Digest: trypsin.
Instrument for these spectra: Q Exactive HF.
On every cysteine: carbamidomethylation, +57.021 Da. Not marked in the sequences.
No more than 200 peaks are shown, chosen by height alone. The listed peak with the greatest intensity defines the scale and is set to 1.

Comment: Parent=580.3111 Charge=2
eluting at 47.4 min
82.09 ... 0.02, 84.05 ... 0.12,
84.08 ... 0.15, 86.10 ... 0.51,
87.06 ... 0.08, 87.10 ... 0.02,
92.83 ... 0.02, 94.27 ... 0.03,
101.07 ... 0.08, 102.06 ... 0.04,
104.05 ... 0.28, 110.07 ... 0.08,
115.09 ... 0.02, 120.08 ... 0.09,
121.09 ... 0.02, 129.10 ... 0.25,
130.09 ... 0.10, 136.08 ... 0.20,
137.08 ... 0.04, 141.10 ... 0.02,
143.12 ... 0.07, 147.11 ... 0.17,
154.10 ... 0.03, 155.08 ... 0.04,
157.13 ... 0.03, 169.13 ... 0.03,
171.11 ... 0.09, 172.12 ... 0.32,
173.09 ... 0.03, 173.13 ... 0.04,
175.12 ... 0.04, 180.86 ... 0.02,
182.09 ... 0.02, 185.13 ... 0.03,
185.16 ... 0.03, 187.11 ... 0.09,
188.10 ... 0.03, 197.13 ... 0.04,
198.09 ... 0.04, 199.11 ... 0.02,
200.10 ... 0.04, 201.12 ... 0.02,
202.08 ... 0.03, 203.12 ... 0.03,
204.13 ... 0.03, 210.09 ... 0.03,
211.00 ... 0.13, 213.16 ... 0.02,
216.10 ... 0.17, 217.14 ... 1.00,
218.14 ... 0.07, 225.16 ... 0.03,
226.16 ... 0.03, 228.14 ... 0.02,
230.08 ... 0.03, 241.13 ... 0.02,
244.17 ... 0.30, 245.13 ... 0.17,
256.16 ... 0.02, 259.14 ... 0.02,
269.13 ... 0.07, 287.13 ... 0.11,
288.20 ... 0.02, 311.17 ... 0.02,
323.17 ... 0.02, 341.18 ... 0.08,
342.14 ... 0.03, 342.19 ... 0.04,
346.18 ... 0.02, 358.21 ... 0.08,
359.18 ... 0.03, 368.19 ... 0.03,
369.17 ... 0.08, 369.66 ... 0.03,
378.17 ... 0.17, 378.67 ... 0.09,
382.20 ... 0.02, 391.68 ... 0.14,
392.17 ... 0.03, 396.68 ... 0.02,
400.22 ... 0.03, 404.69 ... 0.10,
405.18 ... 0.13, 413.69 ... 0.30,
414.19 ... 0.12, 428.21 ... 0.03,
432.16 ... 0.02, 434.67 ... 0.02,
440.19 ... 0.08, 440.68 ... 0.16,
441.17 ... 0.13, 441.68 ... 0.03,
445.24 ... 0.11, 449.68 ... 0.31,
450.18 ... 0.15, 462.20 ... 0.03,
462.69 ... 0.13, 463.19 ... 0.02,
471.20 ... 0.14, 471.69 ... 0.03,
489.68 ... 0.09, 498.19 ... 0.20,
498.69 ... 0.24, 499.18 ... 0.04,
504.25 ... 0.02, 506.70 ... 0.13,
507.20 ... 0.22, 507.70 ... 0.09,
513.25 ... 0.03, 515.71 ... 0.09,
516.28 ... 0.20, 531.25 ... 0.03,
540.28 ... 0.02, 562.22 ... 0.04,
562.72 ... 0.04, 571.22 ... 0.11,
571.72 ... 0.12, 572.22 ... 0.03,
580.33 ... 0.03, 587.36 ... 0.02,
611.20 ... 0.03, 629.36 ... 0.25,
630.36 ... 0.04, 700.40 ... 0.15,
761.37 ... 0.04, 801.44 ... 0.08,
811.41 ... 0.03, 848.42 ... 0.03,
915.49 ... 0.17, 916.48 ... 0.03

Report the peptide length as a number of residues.
Number of residues: 11.

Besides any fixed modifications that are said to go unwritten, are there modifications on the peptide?
No, there is none to report.

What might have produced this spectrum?
MINTAIASNPK (confidence 0.99)

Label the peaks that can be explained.
imm K-NH3 84.08
imm L/I 86.10
imm N 87.06
imm L/I 13C 87.10
imm M 104.05
y1-H2O 129.10
y1-NH3 130.09
y1 147.11
a2 217.14
a2 13C 218.14
y2-H2O 226.16
y2 244.17
b2 245.13
int. AIA 256.16
int. NTA-H2O 269.13
int. NTA 287.13
y3-NH3 341.18
y3-NH3 13C 342.19
y3 358.21
b3 359.18
int. INTA 400.22
y4-NH3 428.21
y4 445.24
b5-H2O 513.25
y5 516.28
b5 531.25
y6 629.36
y7 700.40
y9 915.49
y9 13C 916.48